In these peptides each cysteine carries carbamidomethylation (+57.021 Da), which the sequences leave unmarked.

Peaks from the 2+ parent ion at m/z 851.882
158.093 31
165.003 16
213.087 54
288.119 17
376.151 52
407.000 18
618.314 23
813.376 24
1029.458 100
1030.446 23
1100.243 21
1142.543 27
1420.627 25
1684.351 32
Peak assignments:
813.376 → y7
1029.458 → y9
1142.543 → y10
1420.627 → y12
158.093 → a2
213.087 → internal-PD
288.119 → internal-DTA
376.151 → internal-PDY
Candidate peptides:
#1 NAPDYLTDTAESSYR, 90%
Mods: none | Theoretical neutral mass: 1701.7482 Da | Explained intensity: 71% | Backbone bonds with an ion: 4 of 14 | Observed mass: 1701.749 Da

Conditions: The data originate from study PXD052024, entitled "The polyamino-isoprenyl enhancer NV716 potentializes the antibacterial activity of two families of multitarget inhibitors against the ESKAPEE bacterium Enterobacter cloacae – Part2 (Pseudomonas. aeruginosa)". The sample derives from Pseudomonas aeruginosa BWHPSA046. Protease used: trypsin. Measured on Q Exactive Plus. The software merged each recognised isotope cluster into one peak at charge 1.